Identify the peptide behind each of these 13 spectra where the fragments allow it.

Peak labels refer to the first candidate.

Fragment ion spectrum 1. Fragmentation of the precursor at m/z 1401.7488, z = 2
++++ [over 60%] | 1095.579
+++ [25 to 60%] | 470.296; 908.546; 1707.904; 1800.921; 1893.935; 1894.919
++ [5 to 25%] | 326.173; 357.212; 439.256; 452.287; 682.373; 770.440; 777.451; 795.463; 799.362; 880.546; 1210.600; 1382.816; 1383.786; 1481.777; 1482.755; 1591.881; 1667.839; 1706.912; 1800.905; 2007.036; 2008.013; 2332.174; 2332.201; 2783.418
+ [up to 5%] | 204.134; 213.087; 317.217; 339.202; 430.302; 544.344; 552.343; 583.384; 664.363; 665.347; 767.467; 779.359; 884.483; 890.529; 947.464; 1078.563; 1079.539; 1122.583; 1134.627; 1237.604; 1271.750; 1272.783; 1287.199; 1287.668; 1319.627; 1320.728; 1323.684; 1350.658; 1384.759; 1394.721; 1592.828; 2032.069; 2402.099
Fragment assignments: y2 +GK at 204.13, y3 +L at 317.22, y4 +L at 430.30, y5 +N at 544.34, y7 +PE at 770.44, y8 +N at 884.48, y10 +PN at 1095.58, y11 +D at 1210.60, y12 +I at 1323.68, y13 +A at 1394.72, y14 +S at 1481.78, y15 +W at 1667.84, y17 +PE at 1893.94, y17^2 at 947.46, y18 +L at 2007.04, y21 +PDI at 2332.17, y23^2 +KL at 1287.20, b3 +LDK at 357.21, b4 +L at 470.30, b6 +PD at 682.37, b7 +I at 795.46, b8 +L at 908.55, b10 +PE at 1134.63, b11 +W at 1320.73, b14 +SAI at 1591.88, b15 +D at 1706.91, b18 +PNN at 2032.07, y10-NH3 at 1078.56, b3-H2O at 339.20, b4-H2O at 452.29, b6-H2O at 664.36, b6-NH3 at 665.35, b7-H2O at 777.45, b8-H2O at 890.53, a7 at 767.47, a8 at 880.55, int. PD at 213.09, int. LPD at 326.17, int. LPDI at 439.26, b15 isotope at 1707.90
Match: LDKLPDILPEWSAIDPNNPENLLGK as its M+1 isotope
Confidence in the match: fairly high, 90%

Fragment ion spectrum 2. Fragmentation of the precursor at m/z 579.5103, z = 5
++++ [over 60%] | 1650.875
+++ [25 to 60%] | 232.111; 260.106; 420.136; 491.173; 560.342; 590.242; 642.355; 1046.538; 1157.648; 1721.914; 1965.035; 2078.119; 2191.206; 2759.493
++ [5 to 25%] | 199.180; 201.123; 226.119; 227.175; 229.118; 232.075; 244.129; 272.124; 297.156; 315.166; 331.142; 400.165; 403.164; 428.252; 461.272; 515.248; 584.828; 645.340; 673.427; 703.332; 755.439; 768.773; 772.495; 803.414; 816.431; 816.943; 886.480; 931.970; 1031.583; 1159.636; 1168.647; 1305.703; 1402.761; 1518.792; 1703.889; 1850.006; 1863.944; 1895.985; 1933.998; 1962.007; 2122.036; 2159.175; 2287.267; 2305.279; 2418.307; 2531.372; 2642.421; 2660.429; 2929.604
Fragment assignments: y4 at 461.27, y5 +V at 560.34, y6 +L at 673.43, y7 +V at 772.50, y9 +MQ at 1031.58, y10 +H at 1168.65, y10^2 at 584.83, y11 +H at 1305.70, y14 +PTF at 1650.88, y15 +A at 1721.91, y16 +K at 1850.01, y17 +D at 1965.04, y18 +L at 2078.12, y19 +L at 2191.21, y20^3 +L at 768.77, b2 +[Carbamidomethyl]-MA at 260.11, b3 +C[Carbamidomethyl] at 420.14, b4 +A at 491.17, b5 +V at 590.24, b6 +L at 703.33, b16^2 at 931.97, b18 +MQ at 2122.04, y14-H2O^2 at 816.94, y15-H2O at 1703.89, y20-NH3 at 2287.27, a2 at 232.11, int. LL-CO at 199.18, int. TV at 201.12, int. LL at 227.18, int. LD at 229.12, int. AC[Carbamidomethyl] at 232.08, int. DK at 244.13, int. DKA at 315.17, int. C[Carbamidomethyl]AV at 331.14, int. LDKA at 428.25
Match: [Carbamidomethyl]-MAC[Carbamidomethyl]AVLLLDKAPTFHHMQVLVNTVK
Confidence in the match: medium, 70%

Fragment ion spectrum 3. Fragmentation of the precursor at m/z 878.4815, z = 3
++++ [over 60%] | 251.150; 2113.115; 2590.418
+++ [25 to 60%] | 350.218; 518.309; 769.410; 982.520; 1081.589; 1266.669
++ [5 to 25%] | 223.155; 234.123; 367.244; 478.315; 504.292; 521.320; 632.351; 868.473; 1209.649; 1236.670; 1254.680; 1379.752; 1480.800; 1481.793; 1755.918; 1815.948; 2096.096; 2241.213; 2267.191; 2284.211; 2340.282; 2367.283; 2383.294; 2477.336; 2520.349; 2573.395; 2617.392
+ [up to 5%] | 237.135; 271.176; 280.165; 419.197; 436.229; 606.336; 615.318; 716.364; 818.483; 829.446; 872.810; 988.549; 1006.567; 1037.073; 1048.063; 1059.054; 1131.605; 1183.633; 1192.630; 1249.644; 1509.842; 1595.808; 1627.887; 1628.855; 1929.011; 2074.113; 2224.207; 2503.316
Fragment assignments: y4 at 518.31, y5 +N at 632.35, y6 +H at 769.41, y7 +V at 868.47, y8 +N at 982.52, y9 +V at 1081.59, y10 +Q at 1209.65, y11 +G at 1266.67, y12 +L at 1379.75, y13 +T at 1480.80, y16 +STF at 1815.95, y19 +PSI at 2113.12, y20 +K[Carbamyl] at 2284.21, y21 +V at 2383.29, y22 +H at 2520.35, b2 +LH at 251.15, b3 +V at 350.22, b4 +K[Carbamyl] at 521.32, b7 +PSI at 818.48, b9 +ST at 1006.57, b11 +FT at 1254.68, y5-NH3 at 615.32, y10-NH3 at 1192.63, y11-NH3 at 1249.64, y19-NH3 at 2096.10, y19-H2O^2 at 1048.06, y20-NH3 at 2267.19, y21-NH3^2 at 1183.63, y22-NH3 at 2503.32, b4-NH3 at 504.29, b9-H2O at 988.55, b11-H2O at 1236.67, a2 at 223.16, prec-NH3^3 at 872.81, int. HV at 237.14, int. VK[Carbamyl] at 271.18, y13 isotope at 1481.79
Match: LHVK[Carbamyl]PSISTFTLGQVNVHNPFVR
Confidence in the match: fairly high, 90%

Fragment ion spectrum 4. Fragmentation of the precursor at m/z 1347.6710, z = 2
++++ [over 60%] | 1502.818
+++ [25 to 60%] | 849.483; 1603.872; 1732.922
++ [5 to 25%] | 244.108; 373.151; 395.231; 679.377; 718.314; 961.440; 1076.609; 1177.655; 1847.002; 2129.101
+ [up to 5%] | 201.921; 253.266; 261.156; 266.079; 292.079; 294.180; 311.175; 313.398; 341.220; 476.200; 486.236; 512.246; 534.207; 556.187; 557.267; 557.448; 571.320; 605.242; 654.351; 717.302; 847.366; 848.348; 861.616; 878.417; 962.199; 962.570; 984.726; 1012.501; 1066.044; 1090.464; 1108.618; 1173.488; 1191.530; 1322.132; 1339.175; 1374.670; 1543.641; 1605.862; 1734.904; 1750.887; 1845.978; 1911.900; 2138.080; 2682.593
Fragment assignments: y2 +FK at 294.18, y3 +T at 395.23, y6 +GNI at 679.38, y8 +GL at 849.48, y9 +I at 962.57, y10 +N at 1076.61, y11 +T at 1177.66, y14 +PEV at 1502.82, y15 +T at 1603.87, y16 +E at 1732.92, y17 +L at 1845.98, b2 +GW at 244.11, b3 +E at 373.15, b4 +L at 486.24, b5 +A at 557.27, b6 +C[Carbamidomethyl] at 717.30, b7 +M at 848.35, b8 +L at 961.44, b9 +E at 1090.46, b10 +T at 1191.53, b10-H2O at 1173.49, int. C[Carbamidomethyl]M at 292.08, int. IGLG at 341.22, int. LAC[Carbamidomethyl]M at 476.20, int. C[Carbamidomethyl]MLE at 534.21, int. PEVTNI at 654.35
Match: GWELAC[Carbamidomethyl]MLETPEVTNIGLGNITFK as its M+1 isotope
Confidence in the match: high, 99%

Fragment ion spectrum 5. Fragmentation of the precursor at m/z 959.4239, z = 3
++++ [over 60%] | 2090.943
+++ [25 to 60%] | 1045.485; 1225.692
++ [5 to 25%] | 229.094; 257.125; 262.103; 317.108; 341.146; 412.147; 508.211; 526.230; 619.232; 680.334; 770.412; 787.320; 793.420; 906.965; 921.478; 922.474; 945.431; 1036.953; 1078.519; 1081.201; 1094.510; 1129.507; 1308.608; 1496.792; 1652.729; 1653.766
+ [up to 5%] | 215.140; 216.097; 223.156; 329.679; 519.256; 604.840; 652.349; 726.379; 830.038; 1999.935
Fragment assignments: y3 +AGD at 262.10, y7 at 619.23, y9 +PA at 787.32, b3 +SND at 317.11, b6 +LLH at 680.33, b7 +I at 793.42, b8 +Q at 921.48, b19-NH3^2 at 1036.95, int. GQA at 257.13, int. PAGD at 341.15, b8 isotope at 922.47
Match: SNDLLHIQWTGSNSHNNGNPAGDGQAGD
Confidence in the match: fairly high, 90%

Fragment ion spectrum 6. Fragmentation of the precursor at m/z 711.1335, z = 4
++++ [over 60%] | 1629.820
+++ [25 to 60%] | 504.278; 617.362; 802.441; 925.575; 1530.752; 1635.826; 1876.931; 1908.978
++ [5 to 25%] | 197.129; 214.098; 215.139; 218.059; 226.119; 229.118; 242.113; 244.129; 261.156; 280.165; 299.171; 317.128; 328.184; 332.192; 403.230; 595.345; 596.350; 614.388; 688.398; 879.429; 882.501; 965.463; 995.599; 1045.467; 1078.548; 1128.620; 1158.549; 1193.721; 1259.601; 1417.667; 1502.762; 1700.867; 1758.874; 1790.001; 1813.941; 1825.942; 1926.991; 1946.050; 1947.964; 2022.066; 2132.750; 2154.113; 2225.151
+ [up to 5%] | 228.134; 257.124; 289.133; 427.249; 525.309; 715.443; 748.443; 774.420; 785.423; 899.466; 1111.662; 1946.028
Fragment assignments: y2 +NK at 261.16, y3 +A at 332.19, y4 +A at 403.23, y5 +T at 504.28, y6 +I at 617.36, y7 +A at 688.40, y8 +N at 802.44, b13 at 1417.67, b14 +L at 1530.75, b15 +V at 1629.82, b17 +PV at 1825.94, b18 +T at 1926.99, b20 +LN at 2154.11, b21 +A at 2225.15, y2-NH3 at 244.13, b3-H2O at 242.11, b18-H2O at 1908.98, b19-H2O at 2022.07, a14 at 1502.76, int. VP at 197.13, int. TL at 215.14, int. LN at 228.13, int. AAN at 257.12, int. LNA at 299.17
Match: ASTLVIAEHNDEHLVPVTLNAITAANK
Confidence in the match: fairly high, 90%

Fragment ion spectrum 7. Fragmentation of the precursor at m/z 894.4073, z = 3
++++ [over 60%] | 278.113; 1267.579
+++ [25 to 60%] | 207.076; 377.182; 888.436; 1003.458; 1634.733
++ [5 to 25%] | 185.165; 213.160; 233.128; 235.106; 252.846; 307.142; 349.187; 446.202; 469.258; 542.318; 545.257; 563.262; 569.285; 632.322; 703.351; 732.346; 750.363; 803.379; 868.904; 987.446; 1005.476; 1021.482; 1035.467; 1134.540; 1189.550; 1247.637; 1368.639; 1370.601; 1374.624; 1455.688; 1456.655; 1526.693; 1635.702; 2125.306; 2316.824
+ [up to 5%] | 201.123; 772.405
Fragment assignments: y10 at 1267.58, y11 +T at 1368.64, y13 +AS at 1526.69, b1 +[Carbamyl]-Y at 207.08, b2 +A at 278.11, b3 +V at 377.18, b4 +W at 563.26, a3 at 349.19
Match: [Carbamyl]-YAVWFGGSMLASTPEFYSVC[Carbamidomethyl]HTK
Confidence in the match: low, 40%

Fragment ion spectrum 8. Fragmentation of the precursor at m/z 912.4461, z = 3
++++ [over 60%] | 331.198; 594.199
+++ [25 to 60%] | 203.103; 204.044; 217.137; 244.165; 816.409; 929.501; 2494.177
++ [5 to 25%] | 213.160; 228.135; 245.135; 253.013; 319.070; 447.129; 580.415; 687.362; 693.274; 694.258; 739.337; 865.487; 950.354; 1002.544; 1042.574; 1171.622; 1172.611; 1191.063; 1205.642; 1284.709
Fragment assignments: y2 +PK at 244.17, y3 +S at 331.20, y6 +QEV at 687.36, y7 +E at 816.41, y8 +L at 929.50, y9 +I at 1042.57, y10 +E at 1171.62, y11 +I at 1284.71, b1 +[Carbamyl]-C[Carbamidomethyl] at 204.04, b2 +D at 319.07, b3 +Q at 447.13, b4 +F at 594.20, b5 +V at 693.27, int. VQ at 228.14
Match: [Carbamyl]-C[Carbamidomethyl]DQFVQEYGPALIEILEQEVSPK
Confidence in the match: fairly high, 90%

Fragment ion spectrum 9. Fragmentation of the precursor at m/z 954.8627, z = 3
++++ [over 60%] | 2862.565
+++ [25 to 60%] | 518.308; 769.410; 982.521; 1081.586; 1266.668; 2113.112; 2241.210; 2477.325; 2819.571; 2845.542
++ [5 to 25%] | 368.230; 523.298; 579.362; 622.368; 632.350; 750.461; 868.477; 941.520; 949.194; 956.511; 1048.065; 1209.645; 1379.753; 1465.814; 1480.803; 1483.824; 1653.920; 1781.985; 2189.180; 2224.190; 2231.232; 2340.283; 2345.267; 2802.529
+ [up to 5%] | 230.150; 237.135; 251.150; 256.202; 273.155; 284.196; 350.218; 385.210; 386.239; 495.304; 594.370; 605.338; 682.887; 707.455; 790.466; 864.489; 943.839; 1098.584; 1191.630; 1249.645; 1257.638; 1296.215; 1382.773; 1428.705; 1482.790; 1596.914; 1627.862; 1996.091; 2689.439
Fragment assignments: y4 at 518.31, y5 +N at 632.35, y6 +H at 769.41, y6^2 at 385.21, y7 +V at 868.48, y8 +N at 982.52, y9 +V at 1081.59, y10 +Q at 1209.65, y11 +G at 1266.67, y12 +L at 1379.75, y13 +T at 1480.80, y14 +F at 1627.86, y19 at 2113.11, y20 +K at 2241.21, y21 +V at 2340.28, y22 +H at 2477.33, b2 +[Carbamyl]-TK at 273.16, b3 +L at 386.24, b4 +H at 523.30, b5 +V at 622.37, b6 +K at 750.46, b12 at 1382.77, b13 +T at 1483.82, b14 +L at 1596.91, b15 +G at 1653.92, b16 +Q at 1781.99, b20 at 2231.23, b21 +N at 2345.27, y11-NH3 at 1249.65, y17-NH3^2 at 956.51, y19-H2O^2 at 1048.07, y20-NH3 at 2224.19, b3-H2O at 368.23, b12-H2O^2 at 682.89, b13-H2O at 1465.81, a4 at 495.30, a5 at 594.37, prec-NH3^3 at 949.19, prec at 2862.57, int. HV at 237.14, int. LH at 251.15, int. LHV at 350.22
Match: [Carbamyl]-TKLHVKPSISTFTLGQVNVHNPFVR
Confidence in the match: fairly high, 85%

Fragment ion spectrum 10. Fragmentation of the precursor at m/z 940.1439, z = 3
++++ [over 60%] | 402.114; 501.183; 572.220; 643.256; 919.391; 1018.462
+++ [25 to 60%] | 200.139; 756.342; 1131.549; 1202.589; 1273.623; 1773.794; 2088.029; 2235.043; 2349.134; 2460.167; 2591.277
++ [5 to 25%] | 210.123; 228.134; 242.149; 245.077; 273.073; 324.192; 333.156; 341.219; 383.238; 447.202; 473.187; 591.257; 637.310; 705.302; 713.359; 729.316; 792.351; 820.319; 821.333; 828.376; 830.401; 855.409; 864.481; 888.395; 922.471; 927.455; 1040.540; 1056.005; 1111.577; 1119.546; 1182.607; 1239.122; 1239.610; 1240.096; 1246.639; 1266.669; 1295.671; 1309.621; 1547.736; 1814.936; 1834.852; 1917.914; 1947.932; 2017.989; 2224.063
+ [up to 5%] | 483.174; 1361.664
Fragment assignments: y3 +HVK at 383.24, y10 at 1246.64, y11 +D at 1361.66, y13 +AD at 1547.74, y16 +EIQ at 1917.91, y18 +AV at 2088.03, y20 +NF at 2349.13, b2 +QV at 228.13, b3 +L at 341.22, y21-NH3 at 2460.17, b2-H2O at 210.12, b3-NH3 at 324.19, b6-NH3 at 713.36, a2 at 200.14
Match: QVLQNFAVEIQADDKSELQYDHVK as its M+1 isotope
Confidence in the match: fairly high, 90%

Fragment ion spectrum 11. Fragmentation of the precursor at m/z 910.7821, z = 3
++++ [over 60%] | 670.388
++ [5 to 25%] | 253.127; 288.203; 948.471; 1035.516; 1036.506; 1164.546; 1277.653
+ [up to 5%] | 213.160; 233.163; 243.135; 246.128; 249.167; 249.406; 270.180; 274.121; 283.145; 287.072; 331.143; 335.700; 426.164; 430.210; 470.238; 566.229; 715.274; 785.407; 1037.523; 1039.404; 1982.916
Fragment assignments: y2 +LR at 288.20, y6 at 670.39, y6^2 at 335.70, y7 +D at 785.41, y8 +Y at 948.47, y9 +S at 1035.52, y10 +E at 1164.55, y11 +L at 1277.65, b3 +FYD at 426.16, b6 +MSA at 715.27, a2 at 283.15, int. LV at 213.16, int. LE at 243.14, int. C[Carbamidomethyl]L-CO at 246.13, int. LGV at 270.18, int. C[Carbamidomethyl]L at 274.12, int. C[Carbamidomethyl]LG at 331.14, int. VC[Carbamidomethyl]LG at 430.21
Match: FYDMSAPLVC[Carbamidomethyl]LGVLESYDPGLDLR
Confidence in the match: fairly high, 90%

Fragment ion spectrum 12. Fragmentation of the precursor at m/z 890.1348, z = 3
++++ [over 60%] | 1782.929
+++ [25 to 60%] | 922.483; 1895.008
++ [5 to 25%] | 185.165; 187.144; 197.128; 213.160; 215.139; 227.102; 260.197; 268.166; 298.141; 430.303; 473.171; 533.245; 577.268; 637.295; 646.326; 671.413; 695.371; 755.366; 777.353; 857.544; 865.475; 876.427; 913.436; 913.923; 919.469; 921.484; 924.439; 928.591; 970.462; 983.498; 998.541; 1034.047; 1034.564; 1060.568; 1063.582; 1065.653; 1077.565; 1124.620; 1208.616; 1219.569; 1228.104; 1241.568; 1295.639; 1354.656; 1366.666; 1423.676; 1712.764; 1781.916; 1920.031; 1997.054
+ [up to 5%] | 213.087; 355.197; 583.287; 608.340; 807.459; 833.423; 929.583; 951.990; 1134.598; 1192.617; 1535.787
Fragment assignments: y2 +IK at 260.20, y4 +AV at 430.30, y9 at 857.54, y10 +A at 928.59, y11 +H at 1065.65, y17 at 1781.92, y18 +L at 1895.01, y19^2 +T at 998.54, y20^2 +A at 1034.05, y21^2 +S at 1077.57, y22^2 +N at 1134.60, b2 +LT at 215.14, b11 at 983.50, b2-H2O at 197.13, b3-H2O at 268.17, b7-H2O at 583.29, b9-H2O at 755.37, a2 at 187.14, int. PEMD at 473.17, y17 isotope at 1782.93
Match: LTAGGNSATLPEMDMIHATAALAAVIK as its M+1 isotope
Confidence in the match: high, 99%

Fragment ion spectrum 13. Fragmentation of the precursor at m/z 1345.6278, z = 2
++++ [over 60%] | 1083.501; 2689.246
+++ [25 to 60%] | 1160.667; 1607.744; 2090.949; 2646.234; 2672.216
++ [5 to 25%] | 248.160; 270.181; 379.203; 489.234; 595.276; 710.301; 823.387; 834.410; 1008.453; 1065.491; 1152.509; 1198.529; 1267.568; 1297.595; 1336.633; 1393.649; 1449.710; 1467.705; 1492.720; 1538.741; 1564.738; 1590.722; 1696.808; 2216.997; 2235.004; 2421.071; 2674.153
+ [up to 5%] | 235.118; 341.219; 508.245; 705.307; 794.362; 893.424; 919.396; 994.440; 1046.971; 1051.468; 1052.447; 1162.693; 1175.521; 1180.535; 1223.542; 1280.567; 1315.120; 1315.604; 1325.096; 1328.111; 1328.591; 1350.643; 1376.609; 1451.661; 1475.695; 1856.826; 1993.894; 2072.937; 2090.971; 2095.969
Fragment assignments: y2 +TK at 248.16, y3 +M at 379.20, y4 +E at 508.25, y5 +S at 595.28, y6 +D at 710.30, y7 +L at 823.39, y9 +PY at 1083.50, y10 +D at 1198.53, y11 +V at 1297.60, y13 +GI at 1467.71, y14 +A at 1538.74, y16 +GT at 1696.81, y17 +C[Carbamidomethyl] at 1856.83, y18 +H at 1993.89, y19 +P at 2090.95, y21 +GS at 2235.00, y22^2 +D at 1175.52, y23 +A at 2421.07, b2 +[Carbamidomethyl]-LV at 270.18, b3 +A at 341.22, b8 at 834.41, b9 +C[Carbamidomethyl] at 994.44, b10 +G at 1051.47, b11 +T at 1152.51, b12 +A at 1223.54, b13 +G at 1280.57, b14 +I at 1393.65, b15 +V at 1492.72, b16 +D at 1607.74, b20 at 2095.97, y9-H2O at 1065.49, y19-H2O at 2072.94, y21-H2O at 2217.00, int. PH at 235.12, int. DPYL at 489.23, int. PYLDSE at 705.31
Match: [Carbamidomethyl]-LVADGSPHC[Carbamidomethyl]GTAGIVDPYLDSEMTK
Confidence in the match: low, 60%

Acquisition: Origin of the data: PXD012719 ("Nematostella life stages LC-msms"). The sample was prepared from Nematostella vectensis. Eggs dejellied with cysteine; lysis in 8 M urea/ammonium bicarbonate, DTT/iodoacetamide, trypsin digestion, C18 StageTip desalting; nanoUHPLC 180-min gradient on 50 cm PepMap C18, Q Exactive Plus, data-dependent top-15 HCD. The digest was prepared with trypsin. Processing: isotope clusters collapsed and converted to charge 1; other peaks left as measured.